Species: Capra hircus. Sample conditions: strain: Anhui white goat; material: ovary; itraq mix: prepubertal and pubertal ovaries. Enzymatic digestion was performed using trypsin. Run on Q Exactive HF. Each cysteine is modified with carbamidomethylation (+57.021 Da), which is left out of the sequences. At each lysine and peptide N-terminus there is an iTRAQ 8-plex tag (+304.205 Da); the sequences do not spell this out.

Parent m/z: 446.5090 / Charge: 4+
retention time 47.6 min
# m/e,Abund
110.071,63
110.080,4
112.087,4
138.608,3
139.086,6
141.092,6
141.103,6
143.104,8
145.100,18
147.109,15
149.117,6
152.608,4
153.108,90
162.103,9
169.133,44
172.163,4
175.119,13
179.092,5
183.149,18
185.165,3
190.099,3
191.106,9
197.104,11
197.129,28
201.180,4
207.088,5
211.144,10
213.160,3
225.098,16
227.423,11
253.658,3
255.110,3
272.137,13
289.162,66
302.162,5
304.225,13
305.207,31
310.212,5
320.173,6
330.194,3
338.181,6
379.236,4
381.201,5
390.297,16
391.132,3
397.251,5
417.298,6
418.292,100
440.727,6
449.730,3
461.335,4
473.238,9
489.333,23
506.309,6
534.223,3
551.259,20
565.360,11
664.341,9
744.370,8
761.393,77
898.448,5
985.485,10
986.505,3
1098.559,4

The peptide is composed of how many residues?
Its length is 13 residues.

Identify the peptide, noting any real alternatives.
LAPVLSHPIFDNR, confident

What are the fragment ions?
- 110.071: Imm-H
- 112.087: Imm-R-NH3
- 169.133: int(PV-CO)
- 175.119: y(1)+
- 183.149: int(PI-CO)
- 185.165: int(VL-CO)
- 197.104: int(SH-CO)
- 197.129: int(PV)
- 207.088: int(SH-H2O)
- 211.144: int(PI)
- 213.160: int(VL)
- 225.098: int(SH)
- 272.137: y(2)-NH3+
- 289.162: y(2)+
- 310.212: int(PVL)
- 320.173: int(LSH-H2O)
- 338.181: int(LSH)
- 381.201: y(6)++
- 418.292: b(1)+
- 440.727: y(7)-H2O++
- 449.730: y(7)++
- 461.335: a(2)+
- 473.238: int(PIFD)
- 489.333: b(2)+
- 551.259: y(4)+
- 664.341: y(5)+
- 744.370: y(6)-NH3+
- 761.393: y(6)+
- 898.448: y(7)+
- 985.485: y(8)+
- 1098.559: y(9)+

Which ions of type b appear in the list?
b1 and b2.

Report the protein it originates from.
RELA proto-onco, NF-kB subunit (RELA, A0A452EP88), residues 201 to 213 (other genes whose proteins hold it: 5).